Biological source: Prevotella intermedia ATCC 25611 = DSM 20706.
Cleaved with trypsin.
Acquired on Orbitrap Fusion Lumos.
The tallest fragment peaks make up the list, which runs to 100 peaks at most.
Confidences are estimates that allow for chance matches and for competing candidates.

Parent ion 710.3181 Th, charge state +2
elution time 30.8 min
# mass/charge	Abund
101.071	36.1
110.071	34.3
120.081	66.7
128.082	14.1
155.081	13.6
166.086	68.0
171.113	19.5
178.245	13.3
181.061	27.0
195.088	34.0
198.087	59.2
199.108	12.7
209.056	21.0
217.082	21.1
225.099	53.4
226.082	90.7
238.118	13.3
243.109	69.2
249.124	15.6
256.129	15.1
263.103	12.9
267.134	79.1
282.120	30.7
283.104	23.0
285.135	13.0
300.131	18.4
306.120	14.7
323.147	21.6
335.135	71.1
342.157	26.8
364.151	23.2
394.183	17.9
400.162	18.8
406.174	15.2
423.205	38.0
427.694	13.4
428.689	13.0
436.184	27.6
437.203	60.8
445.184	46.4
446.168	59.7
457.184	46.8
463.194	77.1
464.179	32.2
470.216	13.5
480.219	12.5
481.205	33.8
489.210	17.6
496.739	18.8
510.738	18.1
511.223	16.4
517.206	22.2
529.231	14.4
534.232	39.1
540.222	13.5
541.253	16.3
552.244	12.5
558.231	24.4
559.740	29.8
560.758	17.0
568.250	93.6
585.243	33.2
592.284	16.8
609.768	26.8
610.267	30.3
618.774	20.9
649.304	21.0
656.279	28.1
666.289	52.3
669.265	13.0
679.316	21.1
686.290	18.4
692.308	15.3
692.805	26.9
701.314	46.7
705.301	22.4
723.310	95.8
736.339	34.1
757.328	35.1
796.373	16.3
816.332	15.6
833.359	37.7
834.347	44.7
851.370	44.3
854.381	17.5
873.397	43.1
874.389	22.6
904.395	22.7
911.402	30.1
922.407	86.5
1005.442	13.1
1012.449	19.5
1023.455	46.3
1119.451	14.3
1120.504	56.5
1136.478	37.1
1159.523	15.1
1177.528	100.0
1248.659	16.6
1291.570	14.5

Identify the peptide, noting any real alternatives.
QNGPTAQGHFDTF
Est. probability: 0.99

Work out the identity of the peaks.
166.086 → y1
267.134 → y2
529.231 → y4
666.289 → y5
723.310 → y6
851.370 → y7
922.407 → y8
1023.455 → y9
1120.504 → y10
560.758 → y10^2+
1177.528 → y11
1291.570 → y12
243.109 → b2
300.131 → b3
249.124 → y2-H2O
364.151 → y3-H2O
511.223 → y4-H2O
705.301 → y6-H2O
833.359 → y7-H2O
834.347 → y7-NH3
904.395 → y8-H2O
1005.442 → y9-H2O
1159.523 → y11-H2O
225.099 → b2-H2O
226.082 → b2-NH3
282.120 → b3-H2O
283.104 → b3-NH3
480.219 → b5-H2O
481.205 → b5-NH3
552.244 → b6-NH3
679.316 → b7-H2O
736.339 → b8-H2O
873.397 → b9-H2O
874.389 → b9-NH3
437.203 → b9-H2O^2+
510.738 → b10-H2O^2+
1136.478 → b11-NH3
568.250 → b11-H2O^2+
618.774 → b12-H2O^2+
101.071 → a1
701.314 → parent-H2O^2+
155.081 → internal GP
171.113 → internal PT-CO
195.088 → internal GH
199.108 → internal PT
217.082 → internal DT
238.118 → internal GPT-H2O
256.129 → internal GPT
263.103 → internal FD
285.135 → internal HF
323.147 → internal QGH
342.157 → internal GHF
394.183 → internal AQGH
400.162 → internal HFD
457.184 → internal GHFD
470.216 → internal QGHF
592.284 → internal PTAQGH
110.071 → imm H
120.081 → imm F

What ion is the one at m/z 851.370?
m/z: 851.370 | Ion: y7 | Description: the last 7 residues (QGHFDTF), charge 1+

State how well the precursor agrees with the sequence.
The error is +0.1 ppm relative to the theoretical m/z of 710.3180.